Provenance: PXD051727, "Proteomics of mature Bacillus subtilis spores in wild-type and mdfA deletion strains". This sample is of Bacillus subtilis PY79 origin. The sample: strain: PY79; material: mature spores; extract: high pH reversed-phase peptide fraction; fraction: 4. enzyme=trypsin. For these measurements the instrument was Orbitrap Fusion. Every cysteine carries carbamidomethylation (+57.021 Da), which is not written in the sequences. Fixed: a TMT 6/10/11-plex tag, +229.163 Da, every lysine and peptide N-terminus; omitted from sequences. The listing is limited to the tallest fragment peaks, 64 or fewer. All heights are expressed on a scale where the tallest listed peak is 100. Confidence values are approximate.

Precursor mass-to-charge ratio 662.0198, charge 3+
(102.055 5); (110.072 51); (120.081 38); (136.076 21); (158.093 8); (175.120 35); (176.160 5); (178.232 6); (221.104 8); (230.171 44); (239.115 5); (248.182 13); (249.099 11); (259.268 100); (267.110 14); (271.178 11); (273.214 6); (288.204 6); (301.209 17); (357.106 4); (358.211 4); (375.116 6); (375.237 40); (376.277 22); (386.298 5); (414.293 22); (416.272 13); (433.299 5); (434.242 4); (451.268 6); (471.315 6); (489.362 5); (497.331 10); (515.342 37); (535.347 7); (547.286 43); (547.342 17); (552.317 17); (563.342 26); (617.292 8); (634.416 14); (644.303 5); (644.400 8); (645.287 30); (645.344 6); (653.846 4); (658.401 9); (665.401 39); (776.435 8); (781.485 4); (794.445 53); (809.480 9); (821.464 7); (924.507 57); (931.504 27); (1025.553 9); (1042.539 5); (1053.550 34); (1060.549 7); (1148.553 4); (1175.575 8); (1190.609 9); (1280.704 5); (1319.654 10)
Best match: ALTFFN(deam)EHELTYLR
Confidence in the match: 0.99
Elemental formula: C90[13C]4H139N20[15N]O26
Monoisotopic mass: 1983.0305 Da
Precursor error: +3.6 ppm
Share of listed intensity explained: 61%
Cleavages seen: 12 of 13
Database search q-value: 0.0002
Organism: Bacillus subtilis
Observed mass: 1983.038 Da
Annotation: 102.06: imm. E | 110.07: imm. H | 120.08: imm. F | 136.08: imm. Y | 158.09: y1-NH3 | 175.12: y1 | 230.17: intact tag | 239.12: internal-EH-CO | 249.10: internal-EH-H2O | 267.11: internal-EH | 271.18: y2-NH3 | 273.21: a1 | 288.20: y2 | 301.21: b1 | 386.30: a2 | 414.29: b2 | 434.24: y3-NH3 | 451.27: y3 | 497.33: b3-H2O | 515.34: b3 | 552.32: y4 | 644.40: b4-H2O | 665.40: y5 | 776.44: y6-H2O | 781.49: a5 | 794.45: y6 | 809.48: b5 | 924.51: b6 | 931.50: y7 | 1025.55: a7 | 1042.54: y8-H2O | 1053.55: b7 | 1060.55: y8 | 1175.58: y9 | 1190.61: b8 | 1319.65: b9